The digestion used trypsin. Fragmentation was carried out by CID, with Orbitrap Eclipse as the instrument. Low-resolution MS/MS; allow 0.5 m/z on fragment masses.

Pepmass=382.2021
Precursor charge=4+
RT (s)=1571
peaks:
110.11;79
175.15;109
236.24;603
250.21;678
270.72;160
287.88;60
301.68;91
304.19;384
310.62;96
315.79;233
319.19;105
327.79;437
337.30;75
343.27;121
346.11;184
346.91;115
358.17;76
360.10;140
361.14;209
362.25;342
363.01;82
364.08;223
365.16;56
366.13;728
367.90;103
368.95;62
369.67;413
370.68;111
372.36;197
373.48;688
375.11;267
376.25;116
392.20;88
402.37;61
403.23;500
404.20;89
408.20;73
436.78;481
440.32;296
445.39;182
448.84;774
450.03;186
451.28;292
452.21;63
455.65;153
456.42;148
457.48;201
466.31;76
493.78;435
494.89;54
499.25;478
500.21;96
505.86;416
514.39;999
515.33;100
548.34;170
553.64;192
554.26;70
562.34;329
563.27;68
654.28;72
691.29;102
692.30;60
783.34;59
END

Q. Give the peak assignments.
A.
immonium H: 110.11
y1: 175.15
b2^2: 250.21
y4^2: 270.72
y2: 304.19
b3^2: 315.79
y5^2: 327.79
b1: 362.25
b4^2: 372.36
y6^2: 392.20
y3: 403.23
y3 13C: 404.20
b5^2: 436.78
y7^2: 448.84
b6^2: 493.78
b2: 499.25
b2 13C: 500.21
y8^2: 514.39
b7^2: 562.34
y5: 654.28
y6: 783.34

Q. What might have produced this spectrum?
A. [+304.2071]-GHMLENHVER (near certain)

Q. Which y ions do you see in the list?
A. y1, y2, y3, y4, y5, y6, y7 and y8.

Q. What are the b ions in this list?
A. b1, b2, b3, b4, b5, b6 and b7.

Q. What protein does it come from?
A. Inter-alpha-trypsin inhibitor heavy chain H1 (ITIH1, P19827), residues 555 to 564.

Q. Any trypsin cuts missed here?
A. None.